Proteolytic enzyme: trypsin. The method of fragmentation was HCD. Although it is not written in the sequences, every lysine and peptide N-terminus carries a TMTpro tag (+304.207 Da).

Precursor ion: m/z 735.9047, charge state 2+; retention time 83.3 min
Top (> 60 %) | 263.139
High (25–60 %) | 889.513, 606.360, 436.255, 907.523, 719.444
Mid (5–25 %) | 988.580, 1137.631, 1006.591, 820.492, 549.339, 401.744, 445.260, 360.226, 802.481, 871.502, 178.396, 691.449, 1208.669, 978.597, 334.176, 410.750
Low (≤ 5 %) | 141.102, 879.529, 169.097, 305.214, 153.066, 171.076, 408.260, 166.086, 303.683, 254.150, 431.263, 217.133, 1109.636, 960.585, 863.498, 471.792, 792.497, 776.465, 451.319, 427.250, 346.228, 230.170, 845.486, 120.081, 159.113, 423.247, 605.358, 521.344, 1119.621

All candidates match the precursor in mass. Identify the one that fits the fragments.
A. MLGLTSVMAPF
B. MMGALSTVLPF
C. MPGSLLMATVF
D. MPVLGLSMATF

Pick A, MLGLTSVMAPF.

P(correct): 0.99
Ions assigned: imm(F) at 120.081, AP-CO internal at 141.102, y1 at 166.086, AP internal at 169.097, y2 at 263.139, cleaved tag at 305.214, y3 at 334.176, a1 at 408.260, b1 at 436.255, a2 at 521.344, b2 at 549.339, b3 at 606.360, a4 at 691.449, b4 at 719.444, a5 at 792.497, b5-H2O at 802.481, b5 at 820.492, a6 at 879.529, b6-H2O at 889.513, b6 at 907.523, a7 at 978.597, b7-H2O at 988.580, b7 at 1006.591, a8 at 1109.636, b8-H2O at 1119.621, b8 at 1137.631, b9 at 1208.669